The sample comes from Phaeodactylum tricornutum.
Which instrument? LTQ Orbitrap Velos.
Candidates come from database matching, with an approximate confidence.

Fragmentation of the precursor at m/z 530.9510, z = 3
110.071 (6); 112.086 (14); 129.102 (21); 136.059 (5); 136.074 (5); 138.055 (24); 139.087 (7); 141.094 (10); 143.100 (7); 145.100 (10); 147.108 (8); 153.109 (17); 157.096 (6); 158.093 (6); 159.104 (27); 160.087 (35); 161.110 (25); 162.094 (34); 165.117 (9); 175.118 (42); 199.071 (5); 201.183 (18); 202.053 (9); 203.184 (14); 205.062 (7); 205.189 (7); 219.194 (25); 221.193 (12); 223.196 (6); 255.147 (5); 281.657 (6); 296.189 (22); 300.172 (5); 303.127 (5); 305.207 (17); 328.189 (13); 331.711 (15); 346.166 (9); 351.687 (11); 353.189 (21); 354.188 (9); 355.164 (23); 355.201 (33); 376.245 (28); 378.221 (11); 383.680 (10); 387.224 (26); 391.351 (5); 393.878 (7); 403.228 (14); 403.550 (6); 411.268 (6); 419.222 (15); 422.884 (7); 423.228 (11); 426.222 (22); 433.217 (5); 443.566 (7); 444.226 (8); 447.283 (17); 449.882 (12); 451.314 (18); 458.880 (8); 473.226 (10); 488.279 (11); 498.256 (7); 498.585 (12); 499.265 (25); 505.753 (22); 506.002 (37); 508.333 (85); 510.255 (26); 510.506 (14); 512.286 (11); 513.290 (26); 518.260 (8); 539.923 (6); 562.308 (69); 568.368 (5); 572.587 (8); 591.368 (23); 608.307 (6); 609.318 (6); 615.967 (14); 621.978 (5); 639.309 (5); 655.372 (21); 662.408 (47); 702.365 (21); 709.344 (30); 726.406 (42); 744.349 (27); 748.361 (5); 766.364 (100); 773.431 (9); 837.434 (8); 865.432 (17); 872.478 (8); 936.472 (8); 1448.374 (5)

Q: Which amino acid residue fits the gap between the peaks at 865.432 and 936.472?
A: The interval measures 71.040 and matches alanine (A), residue mass 71.037.

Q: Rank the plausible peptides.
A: [+304.2054]-AADM[+15.9949]GVAM[+15.9949]GK[+304.2054] [confident]

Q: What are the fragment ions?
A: 766.36 is b5 | 508.33 is y2 | 562.31 is b3 | 662.41 is y4-CH4SO | 726.41 is y4 | 709.34 is b4 | 376.25 is b1 | 591.37 is y3-CH4SO | 296.19 is y3-CH4SO²⁺ | 702.37 is b5-CH4SO | 655.37 is y3 | 451.31 is y1 | 865.43 is b6 | 305.21 is whole tag | 447.28 is b2 | 328.19 is y3²⁺ | 837.43 is a6 | 872.48 is b7-CH4SO | 936.47 is b7 | 608.31 is y9²⁺ | 748.36 is b5-H2O

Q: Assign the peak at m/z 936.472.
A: The signal at m/z 936.472 corresponds to b7, namely the first 7 residues (AADMGVA), charge 1+.